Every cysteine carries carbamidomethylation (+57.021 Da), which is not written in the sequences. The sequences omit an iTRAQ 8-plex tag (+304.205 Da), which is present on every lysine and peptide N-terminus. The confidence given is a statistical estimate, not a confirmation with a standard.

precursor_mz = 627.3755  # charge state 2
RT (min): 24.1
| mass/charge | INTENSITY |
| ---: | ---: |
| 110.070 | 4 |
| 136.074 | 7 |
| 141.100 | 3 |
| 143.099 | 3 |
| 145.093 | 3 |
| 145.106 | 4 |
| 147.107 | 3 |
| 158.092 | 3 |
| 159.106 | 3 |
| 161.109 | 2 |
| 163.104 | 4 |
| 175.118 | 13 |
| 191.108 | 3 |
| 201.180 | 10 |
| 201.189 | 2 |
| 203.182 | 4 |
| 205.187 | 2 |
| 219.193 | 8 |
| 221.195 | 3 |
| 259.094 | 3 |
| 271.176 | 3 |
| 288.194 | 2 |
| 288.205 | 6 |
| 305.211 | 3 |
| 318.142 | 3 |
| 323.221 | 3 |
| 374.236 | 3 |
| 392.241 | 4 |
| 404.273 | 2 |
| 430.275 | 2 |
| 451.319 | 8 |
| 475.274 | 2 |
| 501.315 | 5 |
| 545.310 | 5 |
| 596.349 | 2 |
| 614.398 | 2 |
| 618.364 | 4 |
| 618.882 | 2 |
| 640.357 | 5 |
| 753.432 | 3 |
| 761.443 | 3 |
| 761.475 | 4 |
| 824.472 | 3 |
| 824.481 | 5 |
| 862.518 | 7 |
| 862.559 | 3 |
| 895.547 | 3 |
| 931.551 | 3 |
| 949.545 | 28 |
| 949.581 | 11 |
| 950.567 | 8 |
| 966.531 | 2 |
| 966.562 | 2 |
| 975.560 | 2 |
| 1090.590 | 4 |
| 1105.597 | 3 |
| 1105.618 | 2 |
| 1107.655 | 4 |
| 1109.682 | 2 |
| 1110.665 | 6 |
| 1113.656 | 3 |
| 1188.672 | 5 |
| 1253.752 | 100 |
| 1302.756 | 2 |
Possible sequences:
1. STFIAAAIR - very strong
PTMs: only the fixed ones
Chemical formula: C50[13C]7H96N15[15N]O15
Calculated mass: 1252.7446 Da
Precursor mass error: -6.5 ppm
Matched intensity: 47%
Backbone bonds with an ion: 7 of 8
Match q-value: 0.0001
Neutral mass: 1252.736 Da
Peak identities: 1253.752 = parent | 175.118 = y1 | 862.518 = y8 | 288.205 = y2 | 640.357 = b3 | 824.481 = b5 | 501.315 = y5 | 761.475 = y7 | 618.364 = parent-H2O²⁺ | 392.241 = b1 | 271.176 = y2-NH3 | 305.211 = whole tag | 753.432 = b4 | 158.092 = y1-NH3 | 430.275 = y4 | 475.274 = b2-H2O | 966.562 = b7 | 614.398 = y6

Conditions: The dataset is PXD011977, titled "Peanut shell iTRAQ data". The sample is from Arachis hypogaea. Recorded for this sample: run type: fraction series; material: shell; extract: high-pH reversed-phase peptide fraction; itraq channels: mixed treatment conditions. For digestion, trypsin was used. MS/MS acquired on TripleTOF 5600.